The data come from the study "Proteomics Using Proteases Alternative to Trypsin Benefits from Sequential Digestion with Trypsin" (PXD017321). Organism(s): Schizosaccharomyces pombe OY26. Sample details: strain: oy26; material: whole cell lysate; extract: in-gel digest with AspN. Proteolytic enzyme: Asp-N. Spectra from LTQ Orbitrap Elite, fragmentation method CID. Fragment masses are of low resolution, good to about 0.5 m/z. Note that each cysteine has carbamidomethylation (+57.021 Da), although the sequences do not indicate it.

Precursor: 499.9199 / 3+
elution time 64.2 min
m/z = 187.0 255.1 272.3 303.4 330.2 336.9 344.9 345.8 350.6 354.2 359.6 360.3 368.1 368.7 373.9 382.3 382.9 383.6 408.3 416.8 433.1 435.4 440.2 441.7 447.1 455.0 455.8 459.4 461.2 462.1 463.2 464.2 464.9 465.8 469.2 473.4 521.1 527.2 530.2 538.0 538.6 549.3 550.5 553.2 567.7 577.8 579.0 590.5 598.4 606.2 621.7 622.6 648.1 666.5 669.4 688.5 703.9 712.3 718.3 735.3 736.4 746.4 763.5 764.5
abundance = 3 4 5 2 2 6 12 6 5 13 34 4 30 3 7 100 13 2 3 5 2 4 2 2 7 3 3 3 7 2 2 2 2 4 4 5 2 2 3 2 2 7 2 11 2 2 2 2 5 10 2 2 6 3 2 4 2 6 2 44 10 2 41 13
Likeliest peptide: DRYNGEPLIHVQG (prob. 0.99)
Modifications: none
Matched intensity: 65%
Bond coverage: 7 of 12
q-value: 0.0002
Source protein: Protein arg11, mitochondrial (arg11, P31318)
Protein's organism: Schizosaccharomyces pombe
Annotation:
  255.1 b_2-NH3
  272.3 b_2
  359.6 b_6-H2O 2+ or b_6-NH3 2+
  368.1 b_6 2+
  382.3 y_7 2+
  416.8 b_7 2+
  473.4 b_8 2+
  549.3 b_4
  553.2 y_5
  598.4 b_10 2+
  606.2 b_5
  666.5 y_6
  735.3 b_6
  736.4 b_6 isotope
  763.5 y_7
  764.5 y_7 isotope